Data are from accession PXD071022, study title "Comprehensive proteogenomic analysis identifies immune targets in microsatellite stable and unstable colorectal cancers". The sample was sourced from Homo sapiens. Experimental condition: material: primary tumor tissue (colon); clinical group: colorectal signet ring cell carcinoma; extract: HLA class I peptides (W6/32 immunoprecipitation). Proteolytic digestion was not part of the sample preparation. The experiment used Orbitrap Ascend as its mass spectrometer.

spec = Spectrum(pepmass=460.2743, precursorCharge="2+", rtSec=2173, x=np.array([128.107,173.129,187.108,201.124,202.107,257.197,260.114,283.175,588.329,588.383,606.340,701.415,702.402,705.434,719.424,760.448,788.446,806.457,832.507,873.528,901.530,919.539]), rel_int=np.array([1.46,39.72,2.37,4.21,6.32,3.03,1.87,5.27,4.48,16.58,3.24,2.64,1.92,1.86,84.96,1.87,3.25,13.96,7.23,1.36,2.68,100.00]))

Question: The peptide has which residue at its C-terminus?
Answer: Leucine or isoleucine (L/I).

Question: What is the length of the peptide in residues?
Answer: The peptide is 8 residues long.

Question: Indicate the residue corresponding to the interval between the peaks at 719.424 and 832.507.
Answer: That is a gap of 113.083, so it matches leucine or isoleucine (L/I) (residue mass 113.084).

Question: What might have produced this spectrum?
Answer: SIMKRTAL
Probability: 99%

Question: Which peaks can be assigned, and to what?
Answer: 588.38 y5, 719.42 y6 +M, 832.51 y7 +I, 201.12 b2 +SI, 788.45 b7, 701.42 y6-H2O, 702.40 y6-NH3, 173.13 a2, 760.45 a7, 919.54 prec

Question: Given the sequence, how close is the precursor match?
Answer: Referenced to the computed m/z of 460.2733, the error is +2.1 ppm.

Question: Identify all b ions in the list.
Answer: b2 and b7.